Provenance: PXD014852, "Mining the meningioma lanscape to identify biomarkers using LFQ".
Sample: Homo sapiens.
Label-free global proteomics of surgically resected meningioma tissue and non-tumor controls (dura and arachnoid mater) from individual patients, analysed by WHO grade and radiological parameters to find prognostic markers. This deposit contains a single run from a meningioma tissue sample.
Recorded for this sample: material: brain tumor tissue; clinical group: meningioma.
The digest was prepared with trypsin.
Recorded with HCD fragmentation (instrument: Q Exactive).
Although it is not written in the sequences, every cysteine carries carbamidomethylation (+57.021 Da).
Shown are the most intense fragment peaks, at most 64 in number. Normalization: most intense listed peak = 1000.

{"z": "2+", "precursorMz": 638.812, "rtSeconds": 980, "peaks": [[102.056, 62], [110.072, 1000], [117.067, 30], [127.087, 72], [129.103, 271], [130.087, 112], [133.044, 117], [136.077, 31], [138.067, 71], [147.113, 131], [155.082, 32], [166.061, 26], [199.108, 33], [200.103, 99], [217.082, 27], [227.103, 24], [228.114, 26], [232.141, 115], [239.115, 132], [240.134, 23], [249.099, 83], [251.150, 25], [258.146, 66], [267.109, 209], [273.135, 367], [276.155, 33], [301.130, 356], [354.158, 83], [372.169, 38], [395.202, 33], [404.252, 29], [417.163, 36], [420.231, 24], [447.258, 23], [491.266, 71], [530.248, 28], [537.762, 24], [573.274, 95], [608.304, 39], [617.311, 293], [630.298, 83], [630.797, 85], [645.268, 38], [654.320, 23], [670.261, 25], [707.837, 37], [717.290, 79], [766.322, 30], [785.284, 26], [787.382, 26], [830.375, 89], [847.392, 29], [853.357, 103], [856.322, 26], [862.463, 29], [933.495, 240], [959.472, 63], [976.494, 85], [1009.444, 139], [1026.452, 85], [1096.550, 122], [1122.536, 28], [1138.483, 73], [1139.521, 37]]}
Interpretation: HYASEEIK[+43.0058]EK [90%]
Monoisotopic mass: 1275.6095 Da; Bond coverage: 6 of 9; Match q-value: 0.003; Source protein: Spectrin beta chain, non-erythrocytic 1 (SPTBN1, Q01082); Location: 1982-1991; Precursor neutral mass: 1275.609 Da
What each peak is:
imm(E): 102.056
imm(H): 110.072
y1-H2O: 129.103
y1-NH3: 130.087
imm(Y): 136.077
y1: 147.113
int SE: 217.082
y2-H2O: 258.146
a2: 273.135
y2: 276.155
b2: 301.130
b3-H2O: 354.158
b3: 372.169
int ASEE: 417.163
y3: 447.258
parent-NH3(2+): 630.298
parent-NH3(2+) iso1: 630.797
b6: 717.290
b7: 830.375
y8-NH3: 959.472
y8: 976.494
y9-NH3: 1122.536